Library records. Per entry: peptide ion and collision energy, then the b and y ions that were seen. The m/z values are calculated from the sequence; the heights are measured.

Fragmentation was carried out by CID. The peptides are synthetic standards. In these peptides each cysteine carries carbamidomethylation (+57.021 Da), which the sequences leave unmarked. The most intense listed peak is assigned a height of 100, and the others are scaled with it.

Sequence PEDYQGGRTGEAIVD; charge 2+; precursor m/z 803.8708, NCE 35
227.103(1) b(2)
342.130(8) b(3)
346.197(2) y(3)
417.234(2) y(4)
452.201(1) b(8)++
487.749(1) y(10)++
505.193(6) b(4)
551.778(5) y(11)++
595.757(18) b(11)++
603.298(9) y(6)
631.276(42) b(12)++
633.251(13) b(5)
687.818(89) b(13)++
690.273(7) b(6)
690.823(5) y(13)++
704.346(8) y(7)
737.352(77) b(14)++
747.294(100) b(7)
755.344(8) y(14)++
860.447(3) y(8)
903.396(11) b(8)
917.469(3) y(9)
974.490(16) y(10)
1004.443(10) b(9)
1061.465(3) b(10)
1102.549(5) y(11)
1190.507(8) b(11)
1261.544(9) b(12)
1265.612(7) y(12)
1374.628(5) b(13)
1380.639(3) y(13)

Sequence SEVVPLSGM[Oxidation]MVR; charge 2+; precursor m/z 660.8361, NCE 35
217.082(8) b(2)
316.150(23) b(3)
415.219(28) b(4)
453.730(14) y(8)++
503.265(7) y(9)++
512.271(1) b(5)
552.799(3) y(10)++
609.285(5) y(5)
625.356(2) b(6)
696.317(3) y(6)
712.388(3) b(7)
906.454(100) y(8)
1005.522(6) y(9)
1104.590(2) y(10)
1146.553(3) b(11)

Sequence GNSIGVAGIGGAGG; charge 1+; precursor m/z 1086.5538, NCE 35
431.225(2) y(6)
488.246(32) y(7)
559.283(43) y(8)
599.315(2) b(7)
656.336(4) b(8)
658.352(9) y(9)
715.373(55) y(10)
769.420(36) b(9)
826.442(16) b(10)
828.457(16) y(11)
883.463(13) b(11)
915.489(25) y(12)
954.500(100) b(12)
1011.522(40) b(13)
1029.532(2) y(13)

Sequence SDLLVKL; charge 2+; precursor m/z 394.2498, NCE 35
132.102(26) y(1)
203.066(43) b(2)
260.197(50) y(2)
293.220(16) y(5)++
316.150(55) b(3)
328.703(38) b(6)++
350.734(3) y(6)++
359.265(83) y(3)
429.234(45) b(4)
472.349(81) y(4)
528.303(92) b(5)
585.433(100) y(5)
656.398(48) b(6)
700.460(2) y(6)

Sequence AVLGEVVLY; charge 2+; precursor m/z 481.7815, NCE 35
171.113(4) b(2)
182.081(53) y(1)
284.197(3) b(3)
295.165(40) y(2)
341.218(2) b(4)
394.234(21) y(3)
470.261(71) b(5)
493.302(44) y(4)
569.329(27) b(6)
622.345(3) y(5)
668.398(40) b(7)
679.366(6) y(6)
781.482(100) b(8)
792.450(6) y(7)

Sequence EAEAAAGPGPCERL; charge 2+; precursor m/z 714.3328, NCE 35
288.203(4) y(2)
330.130(2) b(3)
401.167(5) b(4)
414.705(3) y(7)++
417.246(3) y(3)
443.216(3) y(8)++
472.204(9) b(5)
478.735(3) y(9)++
514.253(4) y(10)++
543.241(21) b(6)
549.772(5) y(11)++
577.276(2) y(4)
600.262(24) b(7)
614.293(9) y(12)++
648.786(70) b(13)++
649.812(19) y(13)++
674.329(14) y(5)
697.315(19) b(8)
731.350(4) y(6)
754.337(9) b(9)
828.403(62) y(7)
851.389(2) b(10)
885.425(100) y(8)
956.462(45) y(9)
1011.420(3) b(11)
1027.499(20) y(10)
1098.536(7) y(11)
1140.463(7) b(12)